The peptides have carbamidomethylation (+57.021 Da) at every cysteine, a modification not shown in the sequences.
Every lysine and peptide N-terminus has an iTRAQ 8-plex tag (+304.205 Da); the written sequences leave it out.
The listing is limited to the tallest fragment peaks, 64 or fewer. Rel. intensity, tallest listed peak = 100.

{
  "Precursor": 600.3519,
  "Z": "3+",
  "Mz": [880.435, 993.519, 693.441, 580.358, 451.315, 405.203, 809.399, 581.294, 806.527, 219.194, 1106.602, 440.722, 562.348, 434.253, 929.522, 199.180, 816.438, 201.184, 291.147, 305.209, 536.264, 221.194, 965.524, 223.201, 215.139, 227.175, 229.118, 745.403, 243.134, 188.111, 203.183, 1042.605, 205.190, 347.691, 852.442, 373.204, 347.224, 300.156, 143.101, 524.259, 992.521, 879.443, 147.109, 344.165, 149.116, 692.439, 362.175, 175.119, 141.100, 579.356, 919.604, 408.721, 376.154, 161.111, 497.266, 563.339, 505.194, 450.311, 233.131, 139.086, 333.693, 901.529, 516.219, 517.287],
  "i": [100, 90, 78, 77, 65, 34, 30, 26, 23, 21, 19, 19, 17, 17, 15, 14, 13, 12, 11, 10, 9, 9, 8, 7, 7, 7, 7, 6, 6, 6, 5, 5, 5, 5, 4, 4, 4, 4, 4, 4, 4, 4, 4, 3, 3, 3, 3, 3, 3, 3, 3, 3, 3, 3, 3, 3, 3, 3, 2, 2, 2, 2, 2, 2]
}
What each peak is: 451.315 = y1 +K | 580.358 = y2 +E | 693.441 = y3 +L | 347.224 = y3++ | 806.527 = y4 +I | 919.604 = y5 +L | 434.253 = b1 +E | 581.294 = b2 +M(+15.99) | 809.399 = b4 +ID | 880.435 = b5 +A | 993.519 = b6 +L | 1106.602 = b7 +I | 562.348 = y2-H2O | 517.287 = b2-CH4SO | 745.403 = b4-CH4SO | 816.438 = b5-CH4SO | 929.522 = b6-CH4SO | 1042.605 = b7-CH4SO | 852.442 = a5 | 965.524 = a6 | 199.180 = int(LI-CO) | 215.139 = int(LE-CO) | 227.175 = int(LI) | 229.118 = int(ID) | 243.134 = int(LE) | 300.156 = int(IDA) | 376.154 = int(M(+15.99)ID) | 305.209 = intact tag
Possible sequences: {"EM(+15.99)IDALILEK": 0.99}
Modifications: oxidation on M2
Elemental formula: C66[13C]14H139N17[15N]2O24S
Calculated mass: 1798.0371 Da
Matched intensity: 75%
Source protein: Plant heme peroxidase family profile domain-containing protein (PTTT1_LOCUS40782, A0A8J9XAI2)
Protein positions: 13-22
Precursor neutral mass: 1798.034 Da

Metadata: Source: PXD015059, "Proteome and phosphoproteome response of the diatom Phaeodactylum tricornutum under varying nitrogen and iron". Sample species: Phaeodactylum tricornutum. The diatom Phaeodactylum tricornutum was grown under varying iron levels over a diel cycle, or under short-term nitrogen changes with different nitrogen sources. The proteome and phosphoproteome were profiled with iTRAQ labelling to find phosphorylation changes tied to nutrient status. Sample conditions: material: cells. Cleaved with trypsin. The mass spectrometer was LTQ Orbitrap Velos.